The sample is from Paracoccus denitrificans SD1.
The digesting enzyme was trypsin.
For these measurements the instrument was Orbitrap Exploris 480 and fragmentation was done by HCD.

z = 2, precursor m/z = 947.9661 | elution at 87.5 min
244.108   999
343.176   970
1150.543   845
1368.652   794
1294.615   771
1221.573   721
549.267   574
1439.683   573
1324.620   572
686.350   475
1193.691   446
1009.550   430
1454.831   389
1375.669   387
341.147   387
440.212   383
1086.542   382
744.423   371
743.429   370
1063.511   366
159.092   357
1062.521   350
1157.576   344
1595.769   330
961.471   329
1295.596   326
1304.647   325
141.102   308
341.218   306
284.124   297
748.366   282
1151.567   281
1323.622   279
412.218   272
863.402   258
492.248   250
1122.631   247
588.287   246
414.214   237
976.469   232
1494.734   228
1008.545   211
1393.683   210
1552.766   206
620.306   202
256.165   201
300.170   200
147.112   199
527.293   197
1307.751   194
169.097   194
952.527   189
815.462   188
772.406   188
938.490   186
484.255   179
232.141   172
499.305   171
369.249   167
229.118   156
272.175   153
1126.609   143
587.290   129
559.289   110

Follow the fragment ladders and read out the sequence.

The precursor, m/z 947.9661 with charge state 2+, has neutral mass 1893.918 Da.

Starting from water plus a proton (19.018), the y series reads from the C-terminus:
y1 147.112: +128.094 = K
y? 492.248: +345.136 = a gap of unknown composition
y? 549.267: +57.019 = G
y? 620.306: +71.039 = A
y? 748.366: +128.060 = Q
y? 863.402: +115.036 = D
y? 976.469: +113.067 = L/I
y? 1063.511: +87.042 = S
y? 1150.543: +87.032 = S
y? 1221.573: +71.030 = A
y? 1368.652: +147.079 = F
y? 1439.683: +71.031 = A
y? 1552.766: +113.083 = L/I
Gap from the last y ion to MH+: 342.16 = a gap of unknown composition

We read the b series from the N-terminus, starting from a proton (1.007):
b2 244.108: +243.101 = a gap, perhaps D + Q, or E + N, or G + W
b3 343.176: +99.068 = V
b5 527.293: +184.117 = a gap, perhaps A + L/I

What the steps support is [243.101 Da]VLAFASSLDQAG[345.136 Da]K; they leave the rest open. Leu and Ile weigh the same, so both are written L.

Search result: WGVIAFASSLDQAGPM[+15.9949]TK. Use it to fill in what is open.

WG accounts for the 243.101 gap (calc. 243.101).
PM[+15.9949]T accounts for the 345.136 gap (calc. 345.136).
Its calculated mass is 1893.929 Da, and the precursor gives 1893.918.

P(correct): 0.90
Explained peaks: 147.112 (y1) | 159.092 (immonium W) | 244.108 (b2) | 341.218 (internal GVIA) | 343.176 (b3) | 492.248 (y4) | 499.305 (a5) | 527.293 (b5) | 549.267 (y5) | 620.306 (y6) | 748.366 (y7) | 863.402 (y8) | 976.469 (y9) | 1063.511 (y10) | 1086.542 (y11-CH4SO) | 1150.543 (y11) | 1157.576 (y12-CH4SO) | 1221.573 (y12) | 1304.647 (y13-CH4SO) | 1368.652 (y13) | 1439.683 (y14) | 1552.766 (y15)